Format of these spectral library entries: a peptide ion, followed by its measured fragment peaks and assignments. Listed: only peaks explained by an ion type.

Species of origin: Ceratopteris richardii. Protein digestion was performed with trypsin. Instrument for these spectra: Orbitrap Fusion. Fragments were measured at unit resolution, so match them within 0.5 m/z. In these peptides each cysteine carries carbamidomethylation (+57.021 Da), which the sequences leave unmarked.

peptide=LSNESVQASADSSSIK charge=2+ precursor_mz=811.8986
- (444.24,11) = b4
- (612.40,22) = b6-H2O
- (630.32,16) = b6
- (636.31,34) = y6
- (637.27,5) = y6 13C
- (707.44,29) = y7
- (711.84,25) = y14++
- (740.36,5) = b7-H2O
- (741.45,8) = b7-NH3
- (755.58,13) = y15++
- (758.37,29) = b7
- (794.25,100) = y8
- (795.31,11) = y8 13C
- (865.47,35) = y9
- (866.61,12) = y9 13C
- (898.44,6) = b9-H2O
- (976.54,16) = y10-NH3
- (977.40,5) = y10-NH3 13C
- (993.47,83) = y10
- (994.47,20) = y10 13C
- (1092.68,16) = y11
- (1179.51,38) = y12
- (1363.61,8) = b14
ID confidence: very strong

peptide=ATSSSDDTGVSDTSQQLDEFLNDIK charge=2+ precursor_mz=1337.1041
- (489.41,11) = y4
- (602.26,12) = y5
- (749.54,13) = y6
- (878.48,29) = y7
- (879.41,18) = y7 13C
- (990.41,14) = b11-H2O
- (993.63,41) = y8
- (994.47,26) = y8 13C
- (1106.60,30) = y9
- (1107.72,21) = y9 13C
- (1234.67,21) = y10
- (1449.76,29) = y12
- (1550.66,35) = y13
- (1735.82,13) = y15-NH3
- (1752.86,98) = y15
- (1753.88,100) = y15 13C
- (1908.98,27) = y17
- (1909.92,31) = y17 13C
ID confidence: very strong

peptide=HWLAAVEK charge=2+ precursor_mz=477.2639
- (324.10,10) = b2
- (468.35,100) = prec-H2O++
- (517.31,3) = y5
- (630.37,20) = y6
- (631.37,6) = y6 13C
- (678.31,4) = b6
- (679.23,1) = b6 13C
- (789.32,2) = b7-H2O
- (807.41,7) = b7
- (808.35,2) = b7 13C
- (816.46,15) = y7
- (817.48,7) = y7 13C
ID confidence: very strong

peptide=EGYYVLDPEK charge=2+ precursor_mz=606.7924
- (373.19,100) = y3
- (374.19,23) = y3 13C
- (488.27,98) = y4
- (489.30,13) = y4 13C
- (495.24,43) = b4-H2O
- (496.20,16) = b4-H2O 13C
- (583.26,15) = y5-H2O
- (597.70,79) = prec-H2O++
- (601.28,25) = y5
- (700.39,68) = y6
- (701.45,33) = y6 13C
- (707.37,48) = b6-H2O
- (708.35,22) = b6-H2O 13C
- (725.34,15) = b6
- (822.44,14) = b7-H2O
- (840.41,15) = b7
- (863.44,46) = y7
ID confidence: very strong